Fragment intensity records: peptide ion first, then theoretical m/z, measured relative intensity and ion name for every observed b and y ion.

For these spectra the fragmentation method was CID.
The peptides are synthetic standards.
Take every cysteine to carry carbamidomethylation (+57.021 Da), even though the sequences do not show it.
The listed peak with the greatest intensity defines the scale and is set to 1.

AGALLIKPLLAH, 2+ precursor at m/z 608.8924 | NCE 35
200.103 (rel. int. 0.07) (b3)
227.114 (rel. int. 0.11) (y2)
313.187 (rel. int. 0.20) (b4)
340.198 (rel. int. 0.05) (y3)
396.261 (rel. int. 0.03) (y7++)
426.271 (rel. int. 0.45) (b5)
439.297 (rel. int. 0.01) (b9++)
452.803 (rel. int. 0.17) (y8++)
453.282 (rel. int. 0.07) (y4)
509.345 (rel. int. 0.33) (y9++)
539.355 (rel. int. 0.26) (b6)
544.863 (rel. int. 0.14) (y10++)
550.335 (rel. int. 0.51) (y5)
573.374 (rel. int. 0.21) (y11++)
667.450 (rel. int. 0.04) (b7)
678.430 (rel. int. 0.69) (y6)
764.503 (rel. int. 0.01) (b8)
791.514 (rel. int. 1.00) (y7)
877.587 (rel. int. 0.06) (b9)
904.598 (rel. int. 0.43) (y8)
990.671 (rel. int. 0.20) (b10)
1017.682 (rel. int. 0.02) (y9)
1061.708 (rel. int. 0.72) (b11)

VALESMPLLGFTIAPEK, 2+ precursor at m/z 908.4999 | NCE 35
373.208 (rel. int. 0.16) (y3)
413.239 (rel. int. 0.02) (b4)
444.245 (rel. int. 0.14) (y4)
500.271 (rel. int. 0.04) (b5)
557.329 (rel. int. 0.02) (y5)
631.312 (rel. int. 0.18) (b6)
658.377 (rel. int. 0.08) (y6)
766.905 (rel. int. 0.01) (y14++)
805.445 (rel. int. 0.07) (y7)
823.447 (rel. int. 0.11) (y15++)
841.449 (rel. int. 0.03) (b8)
862.467 (rel. int. 0.33) (y8)
954.533 (rel. int. 0.06) (b9)
975.551 (rel. int. 0.07) (y9)
1011.554 (rel. int. 0.02) (b10)
1088.635 (rel. int. 0.02) (y10)
1158.623 (rel. int. 0.03) (b11)
1185.688 (rel. int. 1.00) (y11)
1259.670 (rel. int. 0.01) (b12)
1316.728 (rel. int. 0.08) (y12)
1372.755 (rel. int. 0.04) (b13)
1403.760 (rel. int. 0.10) (y13)
1443.792 (rel. int. 0.10) (b14)
1532.803 (rel. int. 0.03) (y14)

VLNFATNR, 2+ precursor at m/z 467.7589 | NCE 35
175.119 (rel. int. 0.03) (y1)
213.160 (rel. int. 0.31) (b2)
289.162 (rel. int. 0.05) (y2)
327.203 (rel. int. 0.20) (b3)
361.683 (rel. int. 0.13) (y6++)
390.210 (rel. int. 0.24) (y3)
418.225 (rel. int. 0.07) (y7++)
461.247 (rel. int. 0.41) (y4)
474.271 (rel. int. 0.06) (b4)
545.308 (rel. int. 0.09) (b5)
608.315 (rel. int. 0.30) (y5)
646.356 (rel. int. 0.02) (b6)
722.358 (rel. int. 1.00) (y6)
760.399 (rel. int. 0.01) (b7)
835.442 (rel. int. 0.03) (y7)

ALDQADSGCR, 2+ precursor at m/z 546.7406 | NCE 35
175.119 (rel. int. 0.03) (y1)
185.128 (rel. int. 0.17) (b2)
300.155 (rel. int. 0.20) (b3)
335.150 (rel. int. 0.08) (y2)
392.171 (rel. int. 0.28) (y3)
397.167 (rel. int. 0.06) (y7++)
428.214 (rel. int. 0.18) (b4)
454.680 (rel. int. 0.68) (y8++)
479.203 (rel. int. 0.47) (y4)
499.251 (rel. int. 0.37) (b5)
511.222 (rel. int. 0.12) (y9++)
594.230 (rel. int. 1.00) (y5)
614.278 (rel. int. 0.23) (b6)
665.267 (rel. int. 0.86) (y6)
701.310 (rel. int. 0.10) (b7)
758.332 (rel. int. 0.04) (b8)
793.326 (rel. int. 0.35) (y7)
908.353 (rel. int. 0.83) (y8)
918.362 (rel. int. 0.06) (b9)

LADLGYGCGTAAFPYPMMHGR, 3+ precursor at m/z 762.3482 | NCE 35
300.155 (rel. int. 0.06) (b3)
364.670 (rel. int. 0.03) (y6++)
413.239 (rel. int. 0.06) (b4)
470.261 (rel. int. 0.06) (b5)
494.728 (rel. int. 0.15) (y8++)
568.262 (rel. int. 0.06) (y9++)
603.781 (rel. int. 0.06) (y10++)
631.280 (rel. int. 0.06) (y5)
633.324 (rel. int. 0.18) (b6)
639.300 (rel. int. 0.03) (y11++)
690.346 (rel. int. 0.06) (b7)
718.334 (rel. int. 0.18) (y13++)
728.333 (rel. int. 0.18) (y6)
798.349 (rel. int. 0.12) (y14++)
826.860 (rel. int. 0.68) (y15++)
908.392 (rel. int. 0.50) (y16++)
936.903 (rel. int. 1.00) (y17++)
988.449 (rel. int. 0.21) (y8)
993.445 (rel. int. 0.18) (y18++)
1050.958 (rel. int. 0.38) (y19++)
1086.477 (rel. int. 0.06) (y20++)
1150.520 (rel. int. 0.06) (b12)
1297.588 (rel. int. 0.06) (b13)

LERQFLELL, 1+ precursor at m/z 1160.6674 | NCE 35
399.235 (rel. int. 0.08) (b3)
527.294 (rel. int. 0.05) (b4)
674.362 (rel. int. 0.12) (b5)
762.440 (rel. int. 0.01) (y6)
787.446 (rel. int. 0.17) (b6)
916.489 (rel. int. 1.00) (b7)
918.541 (rel. int. 0.89) (y7)
1029.573 (rel. int. 0.34) (b8)
1047.583 (rel. int. 0.81) (y8)

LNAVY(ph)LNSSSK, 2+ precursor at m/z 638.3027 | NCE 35
228.134 (rel. int. 0.19) (b2)
234.145 (rel. int. 0.02) (y2)
299.171 (rel. int. 0.22) (b3)
321.177 (rel. int. 0.03) (y3)
398.240 (rel. int. 0.09) (b4)
408.209 (rel. int. 0.06) (y4)
489.221 (rel. int. 0.05) (y8++)
522.252 (rel. int. 0.08) (y5)
524.739 (rel. int. 0.36) (y9++)
581.761 (rel. int. 0.15) (y10++)
754.354 (rel. int. 0.03) (b6)
868.396 (rel. int. 0.03) (b7)
878.366 (rel. int. 1.00) (y7)
955.428 (rel. int. 0.02) (b8)
977.434 (rel. int. 0.40) (y8)
1048.471 (rel. int. 0.51) (y9)
1129.493 (rel. int. 0.02) (b10)
1162.514 (rel. int. 0.02) (y10)

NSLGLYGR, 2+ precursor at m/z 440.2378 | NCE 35
175.119 (rel. int. 0.01) (y1)
202.082 (rel. int. 0.17) (b2)
232.140 (rel. int. 0.08) (y2)
315.166 (rel. int. 0.42) (b3)
339.700 (rel. int. 0.03) (y6++)
372.188 (rel. int. 0.08) (b4)
383.216 (rel. int. 0.03) (y7++)
395.204 (rel. int. 0.26) (y3)
485.272 (rel. int. 0.12) (b5)
508.288 (rel. int. 0.12) (y4)
565.309 (rel. int. 1.00) (y5)
648.335 (rel. int. 0.04) (b6)
678.393 (rel. int. 0.42) (y6)
765.425 (rel. int. 0.01) (y7)

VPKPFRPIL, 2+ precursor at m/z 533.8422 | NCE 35
197.128 (rel. int. 0.04) (b2)
325.223 (rel. int. 0.12) (b3)
342.239 (rel. int. 0.01) (y3)
371.734 (rel. int. 0.05) (y6++)
435.782 (rel. int. 0.87) (y7++)
468.295 (rel. int. 0.07) (b8++)
484.308 (rel. int. 0.39) (y8++)
498.340 (rel. int. 0.01) (y4)
645.408 (rel. int. 0.03) (y5)
725.446 (rel. int. 0.02) (b6)
742.461 (rel. int. 1.00) (y6)
870.556 (rel. int. 0.12) (y7)
967.609 (rel. int. 0.01) (y8)

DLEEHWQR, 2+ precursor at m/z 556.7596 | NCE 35
175.119 (rel. int. 0.08) (y1)
229.118 (rel. int. 0.21) (b2)
303.178 (rel. int. 0.24) (y2)
312.635 (rel. int. 0.01) (b5++)
313.662 (rel. int. 0.10) (y4++)
358.161 (rel. int. 0.12) (b3)
378.183 (rel. int. 0.13) (y5++)
442.704 (rel. int. 0.40) (y6++)
469.704 (rel. int. 0.02) (b7++)
487.203 (rel. int. 0.07) (b4)
489.257 (rel. int. 0.70) (y3)
499.246 (rel. int. 1.00) (y7++)
624.262 (rel. int. 0.29) (b5)
626.316 (rel. int. 0.71) (y4)
755.358 (rel. int. 0.62) (y5)
810.342 (rel. int. 0.17) (b6)
884.401 (rel. int. 0.39) (y6)
938.400 (rel. int. 0.17) (b7)

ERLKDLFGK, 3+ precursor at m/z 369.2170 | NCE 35
147.113 (rel. int. 0.05) (y1)
204.134 (rel. int. 0.16) (y2)
232.647 (rel. int. 0.05) (y4++)
286.151 (rel. int. 0.11) (b2)
321.682 (rel. int. 0.37) (b5++)
351.203 (rel. int. 1.00) (y3)
354.208 (rel. int. 0.11) (y6++)
378.224 (rel. int. 0.05) (b6++)
399.235 (rel. int. 0.05) (b3)
464.287 (rel. int. 0.32) (y4)
480.269 (rel. int. 0.37) (b8++)
488.801 (rel. int. 0.42) (y8++)
527.330 (rel. int. 0.21) (b4)
579.314 (rel. int. 0.37) (y5)